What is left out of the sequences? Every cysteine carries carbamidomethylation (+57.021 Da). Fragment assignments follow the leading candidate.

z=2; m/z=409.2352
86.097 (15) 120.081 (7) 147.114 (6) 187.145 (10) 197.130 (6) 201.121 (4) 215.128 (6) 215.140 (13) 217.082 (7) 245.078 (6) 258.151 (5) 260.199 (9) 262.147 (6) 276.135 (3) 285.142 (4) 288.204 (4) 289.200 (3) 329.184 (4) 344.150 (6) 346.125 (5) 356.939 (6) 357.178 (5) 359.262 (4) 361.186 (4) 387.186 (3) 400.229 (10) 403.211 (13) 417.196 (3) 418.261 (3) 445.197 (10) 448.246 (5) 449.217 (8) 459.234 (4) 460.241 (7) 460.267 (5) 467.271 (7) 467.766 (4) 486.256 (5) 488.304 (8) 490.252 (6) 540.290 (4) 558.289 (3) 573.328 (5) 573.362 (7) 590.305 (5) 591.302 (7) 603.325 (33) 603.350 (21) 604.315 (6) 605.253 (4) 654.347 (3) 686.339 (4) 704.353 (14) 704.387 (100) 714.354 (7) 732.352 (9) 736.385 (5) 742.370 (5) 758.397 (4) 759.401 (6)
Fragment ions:
mz,ion
704.387,y6
86.097,imm. L/I
215.140,b2
187.145,a2
445.197,int TVDE
400.229,prec-H2O^2
260.199,y2
217.082,int DE-CO
245.078,int DE
147.114,y1
197.130,b2-H2O
344.150,int VDE
486.256,y4-H2O
Candidates, best first:
1. ITVDELK [tentative]
2. ITDEVLK [speculative]
More than one peptide fits the precursor and some of the fragments.

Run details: The analysed material came from Homo sapiens. The sample: strain: TIG-120; material: dermal fibroblast cells. The proteins had been digested by trypsin. The spectra were recorded on TripleTOF 5600.